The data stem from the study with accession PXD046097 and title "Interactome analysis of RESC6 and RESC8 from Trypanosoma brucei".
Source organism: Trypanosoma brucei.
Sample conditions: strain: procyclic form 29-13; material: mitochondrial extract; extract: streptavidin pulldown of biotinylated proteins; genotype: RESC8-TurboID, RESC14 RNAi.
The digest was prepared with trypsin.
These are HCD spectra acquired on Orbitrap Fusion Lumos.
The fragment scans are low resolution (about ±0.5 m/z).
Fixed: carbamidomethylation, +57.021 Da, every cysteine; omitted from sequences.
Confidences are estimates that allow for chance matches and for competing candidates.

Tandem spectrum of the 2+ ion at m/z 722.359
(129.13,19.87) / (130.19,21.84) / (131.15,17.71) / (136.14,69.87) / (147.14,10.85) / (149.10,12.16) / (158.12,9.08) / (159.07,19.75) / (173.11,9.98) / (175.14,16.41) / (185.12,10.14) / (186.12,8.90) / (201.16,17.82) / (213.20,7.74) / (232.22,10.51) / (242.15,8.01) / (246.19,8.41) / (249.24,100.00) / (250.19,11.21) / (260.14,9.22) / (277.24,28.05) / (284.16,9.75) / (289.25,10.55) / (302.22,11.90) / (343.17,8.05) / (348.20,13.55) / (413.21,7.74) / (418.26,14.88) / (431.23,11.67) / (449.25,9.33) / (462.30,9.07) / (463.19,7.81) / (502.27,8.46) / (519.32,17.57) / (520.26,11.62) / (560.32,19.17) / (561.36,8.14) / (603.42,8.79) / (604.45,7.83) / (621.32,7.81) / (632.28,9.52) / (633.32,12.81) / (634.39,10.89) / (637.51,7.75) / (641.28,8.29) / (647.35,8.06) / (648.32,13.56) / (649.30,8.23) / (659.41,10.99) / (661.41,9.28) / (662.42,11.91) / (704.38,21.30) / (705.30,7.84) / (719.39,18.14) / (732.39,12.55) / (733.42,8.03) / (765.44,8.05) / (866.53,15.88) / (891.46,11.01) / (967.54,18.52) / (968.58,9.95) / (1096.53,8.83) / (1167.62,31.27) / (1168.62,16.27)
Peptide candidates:
  YIAETFAETEAAK, probability 99%
Mods: none
Monoisotopic mass: 1442.6929 Da
Share of listed intensity explained: 44%
Cleavages seen: 10 of 12
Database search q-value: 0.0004
From protein: Isovaleryl-coA dehydrogenase, putative (Tb11.55.0026, Q387A0)
Location: 314-326
Organism: Trypanosoma brucei
Observed mass: 1442.703 Da
Explained peaks: y1+ (147.14); y3+ (289.25); y4+ (418.26); y5+ (519.32); y6+ (648.32); y7+ (719.39); y8+ (866.53); y9+ (967.54); y10+ (1096.53); y11+ (1167.62); b2+ (277.24); b3+ (348.20); y1-H2O+ (129.13); y2-NH3+ (201.16); y5-NH3+ (502.27); b5-H2O+ (560.32); a2+ (249.24); a4+ (449.25); b5-H2O+ iso1 (561.36); y9+ iso1 (968.58); y11+ iso1 (1168.62)